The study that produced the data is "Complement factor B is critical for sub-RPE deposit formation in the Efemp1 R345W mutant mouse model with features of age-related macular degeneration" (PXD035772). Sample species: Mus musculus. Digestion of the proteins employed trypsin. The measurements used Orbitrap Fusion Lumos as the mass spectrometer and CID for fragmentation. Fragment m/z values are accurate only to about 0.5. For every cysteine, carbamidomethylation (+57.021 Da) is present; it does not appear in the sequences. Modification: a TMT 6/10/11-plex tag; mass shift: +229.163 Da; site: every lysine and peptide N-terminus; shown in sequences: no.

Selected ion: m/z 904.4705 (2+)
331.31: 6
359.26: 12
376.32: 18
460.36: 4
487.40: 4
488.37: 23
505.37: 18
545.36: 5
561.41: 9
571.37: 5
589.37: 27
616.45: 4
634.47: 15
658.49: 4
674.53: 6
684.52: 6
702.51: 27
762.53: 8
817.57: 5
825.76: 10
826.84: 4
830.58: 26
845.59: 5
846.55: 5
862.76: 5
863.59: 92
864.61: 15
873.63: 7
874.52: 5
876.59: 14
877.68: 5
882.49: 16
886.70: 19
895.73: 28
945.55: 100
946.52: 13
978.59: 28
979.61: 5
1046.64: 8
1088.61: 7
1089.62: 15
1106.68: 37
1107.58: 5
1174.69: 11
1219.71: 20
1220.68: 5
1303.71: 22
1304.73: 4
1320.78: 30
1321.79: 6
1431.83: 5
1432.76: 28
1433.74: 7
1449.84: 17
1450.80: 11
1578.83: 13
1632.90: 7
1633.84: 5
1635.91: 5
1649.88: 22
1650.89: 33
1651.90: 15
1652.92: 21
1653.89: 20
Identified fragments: 331.31 -> a1+, 359.26 -> b1+, 376.32 -> y1+, 460.36 -> a2+, 487.40 -> y2-H2O+, 488.37 -> b2+, 505.37 -> y2+, 561.41 -> a3+, 571.37 -> b3-H2O+, 589.37 -> b3+, 616.45 -> y3-H2O+, 634.47 -> y3+, 674.53 -> a4+, 684.52 -> b4-H2O+, 702.51 -> b4+, 762.53 -> y4+, 830.58 -> b5+, 845.59 -> y5-H2O+, 846.55 -> y5-NH3+, 863.59 -> y5+, 864.61 -> y5+ iso1, 895.73 -> parent-H2O++, 945.55 -> b6+, 946.52 -> b6+ iso1, 978.59 -> y6+, 979.61 -> y6+ iso1, 1046.64 -> b7+, 1088.61 -> y7-H2O+, 1089.62 -> y7-NH3+, 1106.68 -> y7+, 1107.58 -> y7+ iso1, 1174.69 -> b8+, 1219.71 -> y8+, 1220.68 -> y8+ iso1, 1303.71 -> b9+, 1304.73 -> b9+ iso1, 1320.78 -> y9+, 1321.79 -> y9+ iso1, 1431.83 -> y10-H2O+, 1432.76 -> b10+, 1433.74 -> b10+ iso1, 1449.84 -> y10+, 1450.80 -> y10+ iso1
Top candidate: EETIQDTQEEK
Estimated confidence: near certain, 99%
Modifications: only the fixed ones
Molecular formula: C70[13C]8H128N16[15N]2O30
Calculated mass: 1806.9253 Da
Explained intensity: 76%
Cleavages seen: 10 of 10
Neutral mass: 1806.926 Da
Order not fixed by the main ion series: none